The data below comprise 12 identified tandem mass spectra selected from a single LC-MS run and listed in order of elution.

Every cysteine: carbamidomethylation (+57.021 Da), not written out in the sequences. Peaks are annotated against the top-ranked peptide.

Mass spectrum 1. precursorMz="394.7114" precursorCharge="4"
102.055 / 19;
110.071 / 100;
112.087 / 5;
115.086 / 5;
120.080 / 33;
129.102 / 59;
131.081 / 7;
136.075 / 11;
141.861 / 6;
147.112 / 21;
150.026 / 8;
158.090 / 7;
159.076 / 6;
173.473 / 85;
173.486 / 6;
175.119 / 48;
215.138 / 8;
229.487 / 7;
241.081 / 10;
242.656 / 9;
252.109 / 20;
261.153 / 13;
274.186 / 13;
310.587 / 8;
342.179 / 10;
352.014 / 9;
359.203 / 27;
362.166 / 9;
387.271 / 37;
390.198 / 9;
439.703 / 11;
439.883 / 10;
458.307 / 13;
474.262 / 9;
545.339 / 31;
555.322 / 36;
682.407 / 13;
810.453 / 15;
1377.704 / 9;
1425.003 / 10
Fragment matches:
175.119  y1 +R
274.186  y2 +V
387.271  y3 +L
458.307  y4 +A
545.339  y5 +S
682.407  y6 +H
810.453  y8 +GA
474.262  y9^2 +H
158.090  y1-NH3
102.055  imm E
110.071  imm H
112.087  imm R-NH3
Peptide: KLEEEHGAHSALVR (confidence 99%)
Precursor mass error: -0.0 ppm
Bond coverage: 8 of 13
From protein: Syntaxin-11-like protein (ROHU_015277, A0A498NQ19)
Precursor neutral mass: 1574.816 Da

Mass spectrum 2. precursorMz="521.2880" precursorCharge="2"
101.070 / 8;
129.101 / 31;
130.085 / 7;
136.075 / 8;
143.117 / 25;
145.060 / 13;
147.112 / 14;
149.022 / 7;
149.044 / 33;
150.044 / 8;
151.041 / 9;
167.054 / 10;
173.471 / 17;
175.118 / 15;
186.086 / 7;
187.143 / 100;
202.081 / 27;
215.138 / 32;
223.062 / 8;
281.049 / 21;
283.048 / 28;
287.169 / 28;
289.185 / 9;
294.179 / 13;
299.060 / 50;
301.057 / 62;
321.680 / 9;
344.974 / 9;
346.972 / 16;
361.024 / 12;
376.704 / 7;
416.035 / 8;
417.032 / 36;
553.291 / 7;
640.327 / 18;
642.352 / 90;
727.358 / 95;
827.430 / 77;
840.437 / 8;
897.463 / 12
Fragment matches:
175.118  y1 +R
642.352  y5
321.680  y5^2
827.430  y7 +GQ
215.138  b2 +TL
376.704  y6-H2O^2
187.143  a2
101.070  imm Q
Peptide: TLGQPIQER (confidence 90%)
Precursor mass error: -0.0 ppm
Bond coverage: 3 of 8
From protein: Heat shock 70 kDa 4-like protein (ROHU_014420, A0A498NTF6)
Precursor neutral mass: 1040.561 Da
Probable second peptide in the scan: SGGISSSTAFK (2+, m/z 521.26): b2 145.060, y1 147.112, b3 202.081, y2 294.179, y5 553.291, y6 640.327, y7 727.358, y8 840.437, y9 897.463

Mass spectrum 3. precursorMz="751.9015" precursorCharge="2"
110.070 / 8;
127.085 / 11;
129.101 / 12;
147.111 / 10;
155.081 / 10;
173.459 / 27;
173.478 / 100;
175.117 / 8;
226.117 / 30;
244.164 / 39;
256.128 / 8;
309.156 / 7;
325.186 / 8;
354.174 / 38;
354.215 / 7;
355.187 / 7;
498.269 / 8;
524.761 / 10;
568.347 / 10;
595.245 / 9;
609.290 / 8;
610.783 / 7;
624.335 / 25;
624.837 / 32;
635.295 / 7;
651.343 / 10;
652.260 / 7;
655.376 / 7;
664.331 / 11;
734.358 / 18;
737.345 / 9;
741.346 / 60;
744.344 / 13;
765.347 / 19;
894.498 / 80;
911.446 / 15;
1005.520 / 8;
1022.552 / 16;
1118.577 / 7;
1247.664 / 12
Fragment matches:
147.111  y1 +K
244.164  y2 +P
568.347  y5 +PVQ
655.376  y6 +S
894.498  y9 +PAA
1022.552  y10 +Q
1247.664  y12 +PQ
624.335  y12^2
155.081  b2 +GP
256.128  b3 +T
609.290  b6 +PQQ
129.101  y1-H2O
1005.520  y10-NH3
127.085  a2
325.186  int. PVQ
354.174  int. PQQ
624.837  y12^2 isotope
Peptide: GPTPQQPAASPVQPK (confidence 99%)
Precursor mass error: -0.3 ppm
Bond coverage: 8 of 14
From protein: Splicing factor, proline- and glutamine-rich (H4Q32_006128, A0ABQ8LQ81)
Precursor neutral mass: 1501.788 Da

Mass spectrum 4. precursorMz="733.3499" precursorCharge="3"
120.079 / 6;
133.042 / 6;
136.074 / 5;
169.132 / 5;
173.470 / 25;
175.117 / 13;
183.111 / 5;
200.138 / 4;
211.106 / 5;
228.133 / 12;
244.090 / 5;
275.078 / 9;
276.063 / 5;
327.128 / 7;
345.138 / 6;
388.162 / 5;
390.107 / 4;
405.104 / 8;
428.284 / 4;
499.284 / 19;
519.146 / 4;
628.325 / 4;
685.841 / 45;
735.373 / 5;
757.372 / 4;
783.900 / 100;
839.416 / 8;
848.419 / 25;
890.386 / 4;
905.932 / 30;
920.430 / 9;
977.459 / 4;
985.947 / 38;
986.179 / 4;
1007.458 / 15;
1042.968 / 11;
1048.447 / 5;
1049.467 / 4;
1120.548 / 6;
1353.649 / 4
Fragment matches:
175.117  y1 +R
685.841  y11^2
735.373  y12^2 +V
783.900  y13^2 +P
848.419  y14^2 +E
905.932  y15^2 +D
985.947  y16^2 +C
1042.968  y17^2 +N
228.133  b2 +IN
388.162  b3 +C
1353.649  y11-NH3
839.416  y14-H2O^2
211.106  b2-NH3
200.138  a2
275.078  int. NC
276.063  int. CD
390.107  int. NCD
405.104  int. CDE
519.146  int. NCDE
133.042  imm C(cam)
Peptide: INCDEPVPVQRPETVCER (confidence 90%)
Precursor mass error: +1.0 ppm
Bond coverage: 8 of 17
Precursor neutral mass: 2197.028 Da

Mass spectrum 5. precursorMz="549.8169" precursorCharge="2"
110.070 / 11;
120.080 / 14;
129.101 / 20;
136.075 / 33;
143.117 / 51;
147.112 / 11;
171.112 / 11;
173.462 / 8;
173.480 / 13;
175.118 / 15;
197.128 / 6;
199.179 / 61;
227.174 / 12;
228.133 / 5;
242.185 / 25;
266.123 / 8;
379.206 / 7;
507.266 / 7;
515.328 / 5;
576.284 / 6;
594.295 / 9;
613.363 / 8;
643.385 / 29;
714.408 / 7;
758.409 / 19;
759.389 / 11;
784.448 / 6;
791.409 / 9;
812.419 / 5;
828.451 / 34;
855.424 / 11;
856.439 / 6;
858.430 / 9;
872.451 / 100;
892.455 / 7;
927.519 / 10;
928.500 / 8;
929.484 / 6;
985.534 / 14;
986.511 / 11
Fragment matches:
175.118  y1 +R
515.328  y4 +NIL
643.385  y6 +GA
758.409  y7 +D
872.451  y8 +N
985.534  y9 +I
227.174  b2 +II
855.424  y8-NH3
199.179  a2
228.133  int. IN
Peptide: IINDGANILR (confidence 99%)
Precursor mass error: -0.1 ppm
Bond coverage: 6 of 9
Precursor neutral mass: 1097.619 Da

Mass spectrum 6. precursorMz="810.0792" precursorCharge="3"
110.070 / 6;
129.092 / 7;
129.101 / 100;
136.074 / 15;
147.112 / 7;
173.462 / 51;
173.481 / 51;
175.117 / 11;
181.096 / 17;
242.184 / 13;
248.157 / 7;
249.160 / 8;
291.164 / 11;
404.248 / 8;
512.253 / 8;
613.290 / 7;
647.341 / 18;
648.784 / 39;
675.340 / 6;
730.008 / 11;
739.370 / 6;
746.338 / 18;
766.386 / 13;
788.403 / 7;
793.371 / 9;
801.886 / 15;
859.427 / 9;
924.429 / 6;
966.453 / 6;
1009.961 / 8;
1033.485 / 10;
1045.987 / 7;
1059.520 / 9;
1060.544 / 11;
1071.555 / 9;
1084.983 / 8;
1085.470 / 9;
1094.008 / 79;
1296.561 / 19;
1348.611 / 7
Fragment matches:
147.112  y1 +K
248.157  y2 +T
404.248  y4 +GV
647.341  y6 +GW
859.427  y8 +PD
1033.485  y10 +SS
1348.611  y13 +PSM
966.453  y18^2
1009.961  y19^2 +S
1094.008  y21^2 +PA
242.184  b2 +LK
249.160  b5^2 +PAS
129.101  y1-H2O
Peptide: LKPASGRPLCPSMSSPDGWGVTK (confidence 90%)
Precursor mass error: +4.9 ppm
Bond coverage: 10 of 22
Precursor neutral mass: 2427.216 Da

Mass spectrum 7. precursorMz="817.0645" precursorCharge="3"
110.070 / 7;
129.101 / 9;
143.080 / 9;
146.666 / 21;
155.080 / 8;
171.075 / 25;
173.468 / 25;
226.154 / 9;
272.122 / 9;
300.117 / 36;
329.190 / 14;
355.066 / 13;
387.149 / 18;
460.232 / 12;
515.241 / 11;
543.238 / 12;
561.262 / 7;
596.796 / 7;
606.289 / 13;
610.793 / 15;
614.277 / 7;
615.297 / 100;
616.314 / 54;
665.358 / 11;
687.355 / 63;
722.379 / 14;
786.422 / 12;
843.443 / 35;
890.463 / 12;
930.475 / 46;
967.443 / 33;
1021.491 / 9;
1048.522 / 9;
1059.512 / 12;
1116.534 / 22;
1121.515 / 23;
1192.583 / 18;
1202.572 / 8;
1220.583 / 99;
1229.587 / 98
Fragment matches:
329.190  y3 +GPR
460.232  y4 +M
616.314  y6 +GV
687.355  y7 +A
786.422  y8 +V
843.443  y9 +G
930.475  y10 +S
1059.512  y11 +E
1116.534  y12 +G
1229.587  y13 +P[Oxidation]
615.297  y13^2
967.443  b11
1121.515  b13 +PG
561.262  b13^2
1220.583  b14 +V
610.793  b14^2
606.289  y13-H2O^2
1202.572  b14-H2O
1192.583  a14
143.080  int. P[Oxidation]G-CO
155.080  int. GP
171.075  int. P[Oxidation]G
226.154  int. PK
300.117  int. P[Oxidation]GE
387.149  int. P[Oxidation]GES
543.238  int. P[Oxidation]GESGV
Peptide: GDTGPAGPKGEPGVP[Oxidation]GESGVAGVMGPR (confidence 90%)
Precursor mass error: +0.5 ppm
Bond coverage: 12 of 26
Precursor neutral mass: 2448.172 Da

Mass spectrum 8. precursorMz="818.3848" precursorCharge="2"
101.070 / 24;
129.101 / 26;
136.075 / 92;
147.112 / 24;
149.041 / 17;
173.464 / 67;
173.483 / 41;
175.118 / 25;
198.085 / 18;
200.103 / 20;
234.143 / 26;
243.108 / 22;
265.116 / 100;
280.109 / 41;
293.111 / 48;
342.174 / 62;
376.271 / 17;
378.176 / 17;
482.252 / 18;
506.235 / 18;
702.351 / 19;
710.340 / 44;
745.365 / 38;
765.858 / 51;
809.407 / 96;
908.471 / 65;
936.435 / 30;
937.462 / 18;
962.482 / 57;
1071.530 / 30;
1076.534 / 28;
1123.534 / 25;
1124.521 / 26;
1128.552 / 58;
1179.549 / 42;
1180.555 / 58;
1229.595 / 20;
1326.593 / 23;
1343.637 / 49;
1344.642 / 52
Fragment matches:
147.112  y1 +K
234.143  y2 +S
482.252  y4 +TF
710.340  y6 +NN
809.407  y7 +V
908.471  y8 +V
1071.530  y9 +Y
1128.552  y10 +G
1229.595  y11 +T
1343.637  y13 +GG
293.111  b2 +YE
129.101  y1-H2O
1326.593  y13-NH3
265.116  a2
136.075  imm Y
1344.642  y13 isotope
Peptide: YEGGTGYVVNNTFSK (confidence 99%)
Precursor mass error: -1.6 ppm
Bond coverage: 10 of 14
From protein: Galectin-9 (H4Q32_028713, A0ABQ8N1E0)
Precursor neutral mass: 1634.755 Da
Probable second peptide in the scan: VNQIGSVTESLQACK (2+, m/z 817.41): b3 342.174, y3 378.176, y4 506.235, y8 936.435, y11 1179.549

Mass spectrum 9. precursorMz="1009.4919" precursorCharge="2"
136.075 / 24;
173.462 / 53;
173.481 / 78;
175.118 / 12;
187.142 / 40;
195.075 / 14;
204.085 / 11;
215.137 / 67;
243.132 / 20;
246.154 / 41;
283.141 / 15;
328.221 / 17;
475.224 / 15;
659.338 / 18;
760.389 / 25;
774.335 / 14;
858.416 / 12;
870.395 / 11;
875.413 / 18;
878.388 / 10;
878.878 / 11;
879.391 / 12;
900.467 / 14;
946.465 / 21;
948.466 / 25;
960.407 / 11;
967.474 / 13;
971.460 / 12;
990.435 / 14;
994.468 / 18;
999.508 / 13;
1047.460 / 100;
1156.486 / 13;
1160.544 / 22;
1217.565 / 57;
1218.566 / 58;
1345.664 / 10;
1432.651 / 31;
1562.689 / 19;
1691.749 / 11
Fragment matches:
175.118  y1 +R
246.154  y2 +A
475.224  y4 +ND
659.338  y6 +AL
760.389  y7 +T
875.413  y8 +D
990.435  y9 +D
1047.460  y10 +G
1160.544  y11 +I
1217.565  y12 +G
1432.651  y14 +SQ
215.137  b2 +TL
328.221  b3 +I
858.416  b8
187.142  a2
243.132  int. IE
1218.566  y12 isotope
Peptide: TLIEESQGIGDDTALNDAR (confidence 99%)
Precursor mass error: +4.6 ppm
Bond coverage: 13 of 18
From protein: Vitelline membrane outer layer 1-like protein (ROHU_022117, A0A498MV63)
Precursor neutral mass: 2016.969 Da

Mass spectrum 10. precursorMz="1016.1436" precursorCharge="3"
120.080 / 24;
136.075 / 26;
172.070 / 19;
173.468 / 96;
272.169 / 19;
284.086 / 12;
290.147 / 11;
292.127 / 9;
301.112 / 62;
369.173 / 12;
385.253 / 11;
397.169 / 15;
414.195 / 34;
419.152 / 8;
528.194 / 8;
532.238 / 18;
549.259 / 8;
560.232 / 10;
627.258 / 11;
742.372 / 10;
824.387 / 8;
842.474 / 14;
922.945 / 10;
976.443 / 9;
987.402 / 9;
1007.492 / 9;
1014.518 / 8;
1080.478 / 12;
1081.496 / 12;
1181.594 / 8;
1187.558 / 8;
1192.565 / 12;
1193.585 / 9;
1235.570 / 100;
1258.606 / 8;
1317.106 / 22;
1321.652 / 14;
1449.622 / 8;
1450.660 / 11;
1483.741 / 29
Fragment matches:
272.169  y2 +PR
385.253  y3 +I
1258.606  y11
1483.741  y13 +PK
742.372  y13^2
1007.492  y18^2
1235.570  y22^2
1317.106  y23^2 +Y
172.070  b2 +GN
301.112  b3 +E
414.195  b4 +L
284.086  b3-NH3
397.169  b4-NH3
560.232  b5-NH3
627.258  int. PDEDAV
136.075  imm Y
Peptide: GNELYPDEDAVCSLPKDEGDCLAIIPR (confidence 90%)
Precursor mass error: +1.0 ppm
Bond coverage: 9 of 26
From protein: BPTI Kunitz domain-containing-like protein (ROHU_033651, A0A498L9S5)
Precursor neutral mass: 3045.409 Da

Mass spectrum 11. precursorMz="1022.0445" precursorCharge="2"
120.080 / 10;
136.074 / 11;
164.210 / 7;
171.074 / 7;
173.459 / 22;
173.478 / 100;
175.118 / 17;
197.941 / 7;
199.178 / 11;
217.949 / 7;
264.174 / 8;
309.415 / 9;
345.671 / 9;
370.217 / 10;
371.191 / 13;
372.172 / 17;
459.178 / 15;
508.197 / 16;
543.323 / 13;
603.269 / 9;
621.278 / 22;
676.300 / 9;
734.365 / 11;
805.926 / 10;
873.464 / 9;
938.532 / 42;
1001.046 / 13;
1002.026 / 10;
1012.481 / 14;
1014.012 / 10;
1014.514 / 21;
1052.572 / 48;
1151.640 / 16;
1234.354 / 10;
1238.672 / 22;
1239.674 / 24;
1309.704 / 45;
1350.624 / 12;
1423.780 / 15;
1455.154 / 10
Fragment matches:
175.118  y1 +R
543.323  y5
938.532  y9
1052.572  y10 +N
1151.640  y11 +V
1238.672  y12 +S
1309.704  y13 +A
508.197  b4
621.278  b5 +L
734.365  b6 +I
603.269  b5-H2O
371.191  int. QEL
136.074  imm Y
1239.674  y12 isotope
Peptide: SYQELIASVNPIANPLASR (confidence 99%)
Precursor mass error: -2.5 ppm
Bond coverage: 9 of 18
From protein: H/ACA ribonucleoprotein complex subunit 2 (ROHU_012010, A0A498LPL2)
Precursor neutral mass: 2042.074 Da

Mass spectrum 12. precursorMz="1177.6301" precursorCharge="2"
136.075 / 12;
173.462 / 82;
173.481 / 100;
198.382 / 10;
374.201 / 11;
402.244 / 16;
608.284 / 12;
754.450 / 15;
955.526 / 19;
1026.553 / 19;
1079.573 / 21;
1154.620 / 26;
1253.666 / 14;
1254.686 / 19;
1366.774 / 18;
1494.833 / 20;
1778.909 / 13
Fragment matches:
402.244  y4
754.450  y8
955.526  y10 +NS
1026.553  y11 +A
1154.620  y12 +Q
1366.774  y14 +LV
1494.833  y15 +Q
Peptide: DIDNGVFVQLVQANSPAALGGLR (confidence 90%)
Precursor mass error: +2.8 ppm
Bond coverage: 7 of 22
From protein: Syndecan binding 2 (ROHU_030199, A0A498LUF9)
Precursor neutral mass: 2353.246 Da

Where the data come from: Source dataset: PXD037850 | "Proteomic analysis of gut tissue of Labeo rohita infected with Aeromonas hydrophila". Material from Labeo rohita was analysed. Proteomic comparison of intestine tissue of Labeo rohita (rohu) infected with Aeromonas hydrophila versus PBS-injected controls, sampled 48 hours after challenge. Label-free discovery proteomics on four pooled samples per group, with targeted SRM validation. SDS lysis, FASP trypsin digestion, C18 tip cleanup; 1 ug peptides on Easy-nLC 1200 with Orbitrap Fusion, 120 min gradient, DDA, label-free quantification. Sample conditions: material: intestine tissue; treatment: vehicle (PBS injection); time: 48 hours post infection. The digest was prepared with trypsin. The peptide ions were fragmented by HCD; the mass spectrometer was Orbitrap Fusion.